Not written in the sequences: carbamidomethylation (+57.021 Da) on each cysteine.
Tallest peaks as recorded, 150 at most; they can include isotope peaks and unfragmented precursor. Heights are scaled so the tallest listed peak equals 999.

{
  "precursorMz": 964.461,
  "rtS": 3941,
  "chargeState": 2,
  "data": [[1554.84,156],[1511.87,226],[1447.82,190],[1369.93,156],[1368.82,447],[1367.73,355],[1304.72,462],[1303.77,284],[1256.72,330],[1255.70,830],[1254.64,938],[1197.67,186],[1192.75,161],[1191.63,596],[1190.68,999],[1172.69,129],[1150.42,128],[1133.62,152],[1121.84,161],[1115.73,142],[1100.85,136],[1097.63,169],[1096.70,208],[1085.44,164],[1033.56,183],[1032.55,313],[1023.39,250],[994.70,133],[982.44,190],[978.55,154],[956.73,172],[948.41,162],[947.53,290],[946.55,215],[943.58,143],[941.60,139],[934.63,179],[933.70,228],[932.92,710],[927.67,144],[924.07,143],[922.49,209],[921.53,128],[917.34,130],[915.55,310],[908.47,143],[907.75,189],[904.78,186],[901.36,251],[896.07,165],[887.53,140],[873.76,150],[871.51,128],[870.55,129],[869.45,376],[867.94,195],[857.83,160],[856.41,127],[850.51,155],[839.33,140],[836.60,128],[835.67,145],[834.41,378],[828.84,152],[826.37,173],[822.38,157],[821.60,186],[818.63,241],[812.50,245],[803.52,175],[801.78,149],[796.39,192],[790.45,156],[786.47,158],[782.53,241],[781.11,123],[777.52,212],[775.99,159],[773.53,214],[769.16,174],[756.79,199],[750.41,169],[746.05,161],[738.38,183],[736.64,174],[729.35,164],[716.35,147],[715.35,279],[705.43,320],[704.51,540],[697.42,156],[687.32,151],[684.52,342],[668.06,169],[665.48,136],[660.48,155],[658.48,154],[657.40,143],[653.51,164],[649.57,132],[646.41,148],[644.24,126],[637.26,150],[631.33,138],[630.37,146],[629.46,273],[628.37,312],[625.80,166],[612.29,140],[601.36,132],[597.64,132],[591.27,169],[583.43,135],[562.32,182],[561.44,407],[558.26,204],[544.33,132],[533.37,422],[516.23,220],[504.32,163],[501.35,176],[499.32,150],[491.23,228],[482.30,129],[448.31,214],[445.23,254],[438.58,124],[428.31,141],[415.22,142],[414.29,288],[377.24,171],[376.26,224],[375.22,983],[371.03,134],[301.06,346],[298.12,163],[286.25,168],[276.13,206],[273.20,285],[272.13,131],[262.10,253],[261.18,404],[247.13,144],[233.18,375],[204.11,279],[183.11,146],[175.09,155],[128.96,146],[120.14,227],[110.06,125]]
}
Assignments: 110.06 imm(H) | 120.14 imm(F) | 175.09 y1 | 233.18 a2 | 261.18 b2 | 276.13 y2 | 375.22 b3 | 376.26 b3+i | 377.24 y3 | 491.23 y4 | 533.37 a4 | 544.33 b4-17 | 561.44 b4 | 562.32 b4+i | 628.37 y5 | 646.41 a5 | 657.40 b5-17 | 684.52 y12(2+) | 697.42 y6-18 | 715.35 y6 | 716.35 y6+i | 777.52 y13(2+) | 786.47 y7 | 834.41 y14(2+) | 978.55 b8-17 | 1197.67 y10 | 1254.64 y11 | 1255.70 y11+i | 1367.73 y12
What it could be: {"IFNWLGTYM[+15.9949]ASHNTTR": "very high"}
Chemical formula: C86H126N24O25S | Monoisotopic mass: 1926.9047 Da | Intensity explained: 27% | Cleavages seen: 12 of 15 | Taxon: Toxoplasma gondii | Measured neutral mass: 1926.907 Da | Residues the ladder does not order: I1-F2, T7-M9

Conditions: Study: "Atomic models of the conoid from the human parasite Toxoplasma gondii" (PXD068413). Sample origin: Toxoplasma gondii. Digestion was done with trypsin. Instrument: Orbitrap Eclipse. Fragment m/z values are accurate only to about 0.5.